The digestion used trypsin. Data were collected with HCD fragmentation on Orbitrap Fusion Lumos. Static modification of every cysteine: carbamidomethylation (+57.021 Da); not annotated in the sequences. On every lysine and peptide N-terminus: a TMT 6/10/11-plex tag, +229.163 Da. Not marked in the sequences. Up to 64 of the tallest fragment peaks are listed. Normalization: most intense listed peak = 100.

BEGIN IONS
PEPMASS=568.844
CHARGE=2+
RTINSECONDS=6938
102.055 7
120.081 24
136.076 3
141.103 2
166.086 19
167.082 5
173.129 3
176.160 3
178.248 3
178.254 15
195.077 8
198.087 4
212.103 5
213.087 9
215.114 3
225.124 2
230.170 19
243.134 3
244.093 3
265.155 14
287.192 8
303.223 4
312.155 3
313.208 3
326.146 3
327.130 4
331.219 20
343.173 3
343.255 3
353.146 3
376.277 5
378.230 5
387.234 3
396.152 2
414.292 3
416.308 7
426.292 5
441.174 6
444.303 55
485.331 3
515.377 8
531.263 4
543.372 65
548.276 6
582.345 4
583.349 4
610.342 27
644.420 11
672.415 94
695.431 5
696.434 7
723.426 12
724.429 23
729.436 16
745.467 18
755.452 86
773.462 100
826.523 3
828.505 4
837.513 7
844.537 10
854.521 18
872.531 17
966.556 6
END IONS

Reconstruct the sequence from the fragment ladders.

The precursor at m/z 568.844, charge 2+, has a neutral mass of 1135.673 Da.

b series, reading in from the N-terminus, initial value a proton (1.007):
b1 331.219: +330.212 = T with the terminal +229.16
b2 444.303: +113.084 = L/I
b3 543.372: +99.069 = V
b4 672.415: +129.043 = E
b5 773.462: +101.047 = T
b6 872.531: +99.069 = V
The gap from the last b ion to the whole peptide (MH+, less water) is 246.14, which corresponds to a gap that could be F + V

Together the steps give TLVETV<246.14>, with each open stretch written as its mass. Each L may be isoleucine.

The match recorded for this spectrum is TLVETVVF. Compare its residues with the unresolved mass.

246.14: VF, 246.137 by calculation
Its calculated mass is 1135.669 Da, and the precursor gives 1135.673.

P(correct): 0.99
Annotation:
- 102.055: imm. E
- 120.081: imm. F
- 166.086: y1
- 230.170: intact tag
- 265.155: y2
- 303.223: a1
- 331.219: b1
- 416.308: a2
- 426.292: b2-H2O
- 444.303: b2
- 515.377: a3
- 543.372: b3
- 644.420: a4
- 672.415: b4
- 745.467: a5
- 755.452: b5-H2O
- 773.462: b5
- 844.537: a6
- 854.521: b6-H2O
- 872.531: b6